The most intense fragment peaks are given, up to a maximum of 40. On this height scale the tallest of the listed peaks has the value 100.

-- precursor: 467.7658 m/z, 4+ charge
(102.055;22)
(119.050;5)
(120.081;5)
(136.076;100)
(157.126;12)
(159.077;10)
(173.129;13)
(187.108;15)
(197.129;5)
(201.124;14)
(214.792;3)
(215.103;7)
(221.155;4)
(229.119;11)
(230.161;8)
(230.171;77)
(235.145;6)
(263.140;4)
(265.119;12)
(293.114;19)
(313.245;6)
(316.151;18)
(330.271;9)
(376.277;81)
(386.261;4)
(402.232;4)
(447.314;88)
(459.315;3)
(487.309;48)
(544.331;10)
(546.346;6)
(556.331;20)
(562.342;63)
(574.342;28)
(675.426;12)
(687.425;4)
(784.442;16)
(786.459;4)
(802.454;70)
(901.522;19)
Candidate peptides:
  K(tmt)ESLDVYELDAK(tmt), 0.98
Modified residues: a TMT 6/10/11-plex tag on K1 and a TMT 6/10/11-plex tag on K12 | Formula: C78[13C]8H140N16[15N]2O27 | Bonds covered: 9 of 11 | From protein: Acid ceramidase (ASAH1, Q13510) | Residues: 299-310 | Neutral mass: 1867.034 Da
Fragment matches: 136.076 is Y immonium; 447.314 is y_2; 376.277 is y_1; 230.171 is tag ion; 802.454 is b_5; 562.342 is y_3; 487.309 is b_2; 574.342 is b_3; 102.055 is E immonium; 556.331 is b_3-H2O; 293.114 is YE internal; 901.522 is b_6; 316.151 is SLD internal; 784.442 is b_5-H2O; 187.108 is DV-CO internal; 201.124 is SL internal; 173.129 is SL-CO internal; 675.426 is y_4; 265.119 is YE-CO internal; 229.119 is LD internal; 544.331 is y_3-H2O; 330.271 is a_1; 215.103 is DV internal; 235.145 is VY-CO internal; 546.346 is a_3; 786.459 is y_5-H2O; 687.425 is b_4; 263.140 is VY internal; 459.315 is a_2

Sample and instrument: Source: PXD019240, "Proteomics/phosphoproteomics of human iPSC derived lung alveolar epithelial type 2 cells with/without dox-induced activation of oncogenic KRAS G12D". The biological source of the sample is Homo sapiens. Sample conditions: strain: iPSC line with NKX2-1 GFP and SFTPC tdTomato reporters; material: iPSC-derived alveolar epithelial type 2 cells; genotype: doxycycline-inducible KRAS G12D in AAVS1; extract: whole proteome; tmt mix: doxycycline vs vehicle. Proteins were proteolysed with trypsin. Spectra were acquired on Q Exactive HF-X. Note that fragments of known charge are reported as if singly charged.